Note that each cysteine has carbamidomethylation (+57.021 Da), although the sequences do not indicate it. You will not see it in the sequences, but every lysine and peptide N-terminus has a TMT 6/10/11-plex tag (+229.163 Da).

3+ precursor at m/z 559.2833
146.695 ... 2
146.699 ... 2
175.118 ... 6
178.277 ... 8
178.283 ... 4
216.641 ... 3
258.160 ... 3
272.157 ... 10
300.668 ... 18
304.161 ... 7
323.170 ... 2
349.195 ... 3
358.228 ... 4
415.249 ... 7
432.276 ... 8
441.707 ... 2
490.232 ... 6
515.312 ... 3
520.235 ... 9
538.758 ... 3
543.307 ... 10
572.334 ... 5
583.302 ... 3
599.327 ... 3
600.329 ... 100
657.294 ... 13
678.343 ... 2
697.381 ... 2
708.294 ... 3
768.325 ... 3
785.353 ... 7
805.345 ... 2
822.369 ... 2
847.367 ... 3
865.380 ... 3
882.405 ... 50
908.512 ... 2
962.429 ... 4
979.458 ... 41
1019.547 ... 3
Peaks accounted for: 600.329 b4 | 882.405 y7 | 979.458 y8 | 657.294 y5 | 543.307 b3 | 520.235 y4 | 415.249 b2 | 304.161 y2 | 785.353 y6 | 490.232 y8 2+ | 175.118 y1 | 572.334 a4 | 962.429 y8-NH3 | 358.228 b1 | 1019.547 b8 | 515.312 a3 | 538.758 y9 2+ | 768.325 y6-NH3 | 583.302 b4-NH3 | 865.380 y7-NH3 | 708.294 internal PQHSEE | 441.707 y7 2+ | 323.170 internal PPQ | 697.381 b5
Hits:
1. QGQGPPPQHSEER, 0.99
Modifications: only the fixed ones
Error: +0.2 ppm
Explained intensity: 80%
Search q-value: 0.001
Observed mass: 1674.828 Da
Order not shown by the fragments: S10-E11

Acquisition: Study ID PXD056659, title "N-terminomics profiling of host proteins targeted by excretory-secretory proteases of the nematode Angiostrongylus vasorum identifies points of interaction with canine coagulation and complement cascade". Organisms in this study: Canis lupus familiaris and Angiostrongylus vasorum. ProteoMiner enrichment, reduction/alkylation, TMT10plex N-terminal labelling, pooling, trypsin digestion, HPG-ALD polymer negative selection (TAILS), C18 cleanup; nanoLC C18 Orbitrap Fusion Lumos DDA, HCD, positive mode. Sample details: material: plasma (citrate); health: healthy; tmt channels: Angiostrongylus vasorum ESP-treated and PBS control, 5 dogs each; extract: post-polymer N-terminal peptides (TAILS). Digest: trypsin. Instrument: Orbitrap Fusion Lumos (fragmentation by HCD).